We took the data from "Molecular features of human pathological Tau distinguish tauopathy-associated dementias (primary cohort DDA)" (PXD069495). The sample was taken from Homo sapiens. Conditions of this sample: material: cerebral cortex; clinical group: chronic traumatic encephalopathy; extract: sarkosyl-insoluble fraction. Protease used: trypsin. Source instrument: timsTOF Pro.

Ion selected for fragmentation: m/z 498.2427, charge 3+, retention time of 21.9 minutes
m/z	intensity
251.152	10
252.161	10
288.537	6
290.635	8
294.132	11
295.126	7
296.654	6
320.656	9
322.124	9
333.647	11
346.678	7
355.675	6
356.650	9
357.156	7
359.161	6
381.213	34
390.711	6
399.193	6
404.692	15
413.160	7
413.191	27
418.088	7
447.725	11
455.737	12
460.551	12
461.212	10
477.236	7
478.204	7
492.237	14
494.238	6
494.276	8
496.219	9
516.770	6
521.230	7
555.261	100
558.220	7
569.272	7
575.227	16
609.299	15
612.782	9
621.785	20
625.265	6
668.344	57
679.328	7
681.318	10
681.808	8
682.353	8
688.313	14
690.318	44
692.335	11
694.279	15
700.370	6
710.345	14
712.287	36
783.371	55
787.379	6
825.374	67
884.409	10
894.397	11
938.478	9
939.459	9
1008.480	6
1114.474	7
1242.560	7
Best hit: LHKDDTDIC[Propionamide]FSK (99%)
Elemental formula: C64H101N17O22S; Mass error: +2.3 ppm; Share of listed intensity explained: 60%; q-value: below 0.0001; Protein match: Ras-specific guanine nucleotide-releasing factor 2 (RASGRF2, O14827); Residues: 618-629; Protein's organism: Homo sapiens; Precursor neutral mass: 1491.706 Da
Assigned peaks:
251.152  b2
322.124  internal-C[Propionamide]F
355.675  b6(2+)
381.213  y3
413.191  b7(2+)
492.237  p-18(3+)
494.276  b4
496.219  internal-HKDD
555.261  y4
609.299  b5
612.782  y10-18(2+)
621.785  y10(2+)
668.344  y5
681.318  y11-18(2+)
681.808  y11-17(2+)
682.353  a6
690.318  y11(2+)
692.335  b6-18
710.345  b6
783.371  y6
825.374  b7
884.409  y7
1114.474  y9
1242.560  y10